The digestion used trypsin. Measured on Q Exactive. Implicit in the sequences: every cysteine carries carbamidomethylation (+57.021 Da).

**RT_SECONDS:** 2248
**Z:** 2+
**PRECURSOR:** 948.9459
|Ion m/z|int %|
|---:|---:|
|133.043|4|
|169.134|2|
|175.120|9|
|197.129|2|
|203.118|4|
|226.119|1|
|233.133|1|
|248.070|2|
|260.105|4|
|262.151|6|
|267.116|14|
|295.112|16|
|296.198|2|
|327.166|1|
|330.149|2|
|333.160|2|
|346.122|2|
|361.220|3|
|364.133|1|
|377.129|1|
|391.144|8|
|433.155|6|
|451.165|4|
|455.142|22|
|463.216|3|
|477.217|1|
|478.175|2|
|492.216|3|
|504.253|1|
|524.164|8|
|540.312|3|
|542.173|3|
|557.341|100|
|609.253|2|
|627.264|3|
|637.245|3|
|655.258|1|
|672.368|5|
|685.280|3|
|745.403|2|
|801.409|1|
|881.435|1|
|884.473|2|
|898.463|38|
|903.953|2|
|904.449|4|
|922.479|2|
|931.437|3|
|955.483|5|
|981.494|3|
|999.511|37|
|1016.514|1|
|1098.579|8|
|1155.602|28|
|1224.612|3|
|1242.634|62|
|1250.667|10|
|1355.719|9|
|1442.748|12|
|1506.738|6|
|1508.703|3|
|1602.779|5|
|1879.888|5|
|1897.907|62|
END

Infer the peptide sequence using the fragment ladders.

For the precursor at m/z 948.9459 in charge state 2+, the neutral mass is 1895.877 Da.

Here is the y series, read from the C-terminus and starting from water plus a proton (19.018):
y1 175.120: +156.102 = R
y2 262.151: +87.031 = S
y3 361.220: +99.069 = V
y5 557.341: +196.121 = tentatively P + V, order unknown
y6 672.368: +115.027 = D
y7 801.409: +129.041 = E
y8 898.463: +97.054 = P
y9 999.511: +101.048 = T
y10 1098.579: +99.068 = V
y11 1155.602: +57.023 = G
y12 1242.634: +87.032 = S
y13 1355.719: +113.085 = L/I
y14 1442.748: +87.029 = S
y15 1602.779: +160.031 = C(+57.02)
MH+ exceeds the last y ion by 294.11, corresponding to tentatively F + M(+15.99), or M + Y, order unknown

Reading the b ions from the N-terminus, with a proton (1.007) as the start:
b2 295.112: +294.105 = tentatively F + M(+15.99), or M + Y, order unknown
b3 455.142: +160.030 = C(+57.02)
b4 542.173: +87.031 = S
b5 655.258: +113.085 = L/I

Result: {294.105}CSLSGVTPED{196.121}VSR, incomplete where a mass is shown. Read L as L or I.

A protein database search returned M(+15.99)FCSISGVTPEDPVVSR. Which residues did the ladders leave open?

294.105 = M(+15.99)F (calculated 294.104)
196.121 = PV (calculated 196.121)
Total: 1895.876 Da calculated, 1895.877 Da from the precursor.

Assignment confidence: confident
Peak assignments: immonium C(cam) = 133.043 | internal PV-CO = 169.134 | y1 = 175.120 | internal PV = 197.129 | internal CS = 248.070 | y2 = 262.151 | a2 = 267.116 | b2 = 295.112 | internal PVV = 296.198 | y3 = 361.220 | b3-CH4SO = 391.144 | b3 = 455.142 | b4-CH4SO = 478.175 | b4-H2O = 524.164 | y5-NH3 = 540.312 | b4 = 542.173 | y5 = 557.341 | a5 = 627.264 | b5-H2O = 637.245 | b5 = 655.258 | y6 = 672.368 | y7 = 801.409 | y8-NH3 = 881.435 | y8 = 898.463 | y9-H2O = 981.494 | y9 = 999.511 | y10 = 1098.579 | y11 = 1155.602 | y12-H2O = 1224.612 | y12 = 1242.634 | y13 = 1355.719 | y14 = 1442.748 | y15 = 1602.779